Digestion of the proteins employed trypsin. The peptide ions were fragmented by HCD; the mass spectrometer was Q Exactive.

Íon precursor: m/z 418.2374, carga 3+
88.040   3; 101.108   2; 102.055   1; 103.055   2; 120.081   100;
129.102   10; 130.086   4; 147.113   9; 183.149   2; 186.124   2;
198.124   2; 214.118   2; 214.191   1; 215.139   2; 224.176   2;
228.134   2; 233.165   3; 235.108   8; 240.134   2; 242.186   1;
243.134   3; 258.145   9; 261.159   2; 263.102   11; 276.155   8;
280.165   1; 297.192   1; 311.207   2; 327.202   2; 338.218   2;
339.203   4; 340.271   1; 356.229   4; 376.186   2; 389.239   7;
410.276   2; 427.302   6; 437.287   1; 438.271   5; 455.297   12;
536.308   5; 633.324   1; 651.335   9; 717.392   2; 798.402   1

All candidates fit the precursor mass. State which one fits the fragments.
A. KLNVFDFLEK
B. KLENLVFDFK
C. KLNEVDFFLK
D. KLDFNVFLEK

Option A: KLNVFDFLEK. In terms of matched b and y ions, the counts are 10 for A, 2 for B, 3 for C and 6 for D.

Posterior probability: 0.99
Peaks accounted for: 88.040 D immonium, 101.108 a1, 102.055 E immonium, 120.081 F immonium, 129.102 y1-18, 130.086 y1-17, 147.113 y1, 186.124 NV-28 internal, 214.118 NV internal, 214.191 a2, 215.139 LE-28 internal, 224.176 b2-18, 228.134 LN internal, 233.165 FL-28 internal, 235.108 FD-28 internal, 242.186 b2, 243.134 LE internal, 258.145 y2-18, 261.159 FL internal, 263.102 FD internal, 276.155 y2, 327.202 LNV internal, 338.218 b3-18, 339.203 b3-17, 356.229 b3, 376.186 DFL internal, 389.239 y3, 427.302 a4, 437.287 b4-18, 438.271 b4-17, 455.297 b4, 536.308 y4, 633.324 y5-18, 651.335 y5, 717.392 b6, 798.402 y6